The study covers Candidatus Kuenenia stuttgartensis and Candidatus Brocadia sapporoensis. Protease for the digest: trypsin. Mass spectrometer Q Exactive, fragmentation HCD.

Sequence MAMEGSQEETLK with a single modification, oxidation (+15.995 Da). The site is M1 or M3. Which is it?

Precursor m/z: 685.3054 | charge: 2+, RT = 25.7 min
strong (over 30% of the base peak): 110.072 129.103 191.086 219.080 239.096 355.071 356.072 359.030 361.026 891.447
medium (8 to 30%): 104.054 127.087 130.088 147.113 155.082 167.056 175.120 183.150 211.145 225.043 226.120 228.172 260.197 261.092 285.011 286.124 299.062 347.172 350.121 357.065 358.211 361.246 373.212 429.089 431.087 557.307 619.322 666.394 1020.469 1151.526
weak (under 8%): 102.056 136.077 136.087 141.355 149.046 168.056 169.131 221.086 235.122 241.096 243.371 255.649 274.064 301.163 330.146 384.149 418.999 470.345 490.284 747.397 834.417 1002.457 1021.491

The signal assigned to b2+ at 219.080 and y10+ at 1151.526 is compatible with M1 and not with M3. The site is M1, and the peptide is written M[Oxidation]AMEGSQEETLK.

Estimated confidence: secure, 99%
Explained peaks: 102.056 [immonium E] | 104.054 [immonium M] | 129.103 [y1-H2O+] | 130.088 [y1-NH3+] | 147.113 [y1+] | 155.082 [b2-CH4SO+] | 191.086 [a2+] | 219.080 [b2+] | 260.197 [y2+] | 286.124 [b3-CH4SO+] | 350.121 [b3+] | 361.246 [y3+] | 490.284 [y4+] | 619.322 [y5+] | 747.397 [y6+] | 834.417 [y7+] | 891.447 [y8+] | 1002.457 [y9-H2O+] | 1020.469 [y9+] | 1151.526 [y10+]